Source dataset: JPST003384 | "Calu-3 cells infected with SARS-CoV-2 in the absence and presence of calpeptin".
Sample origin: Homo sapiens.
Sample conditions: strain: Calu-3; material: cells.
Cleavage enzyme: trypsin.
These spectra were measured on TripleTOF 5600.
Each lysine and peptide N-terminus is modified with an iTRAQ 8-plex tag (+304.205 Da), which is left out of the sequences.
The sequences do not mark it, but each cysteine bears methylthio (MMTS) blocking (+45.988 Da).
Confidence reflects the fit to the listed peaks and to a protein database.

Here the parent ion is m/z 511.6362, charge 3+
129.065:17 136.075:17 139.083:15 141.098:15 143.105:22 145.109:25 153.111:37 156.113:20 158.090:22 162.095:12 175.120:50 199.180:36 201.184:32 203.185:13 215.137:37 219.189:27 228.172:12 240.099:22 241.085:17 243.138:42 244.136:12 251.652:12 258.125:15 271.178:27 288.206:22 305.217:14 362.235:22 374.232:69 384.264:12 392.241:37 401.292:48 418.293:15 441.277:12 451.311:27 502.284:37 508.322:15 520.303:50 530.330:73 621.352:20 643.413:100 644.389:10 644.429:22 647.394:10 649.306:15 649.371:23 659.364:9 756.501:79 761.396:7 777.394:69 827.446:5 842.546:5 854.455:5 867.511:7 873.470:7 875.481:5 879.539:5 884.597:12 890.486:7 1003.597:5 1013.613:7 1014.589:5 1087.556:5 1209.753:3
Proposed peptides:
- SQEQILEILR	firm
Chemical formula: C60[13C]7H117N18[15N]O21
Precursor mass error: -0.6 ppm
Intensity explained: 46%
Protein match: Nucleoprotein TPR (TPR, P12270)
Location: 1192-1201
Species: Homo sapiens
Fragment assignments:
y1-NH3: 158.090
y1: 175.120
y2-NH3: 271.178
y2: 288.206
y3-NH3: 384.264
b1: 392.241
y3: 401.292
b2-H2O: 502.284
b2: 520.303
y4: 530.330
a3: 621.352
y5: 643.413
y6: 756.501
b4: 777.394
b5-NH3: 873.470
b5: 890.486
y8: 1013.613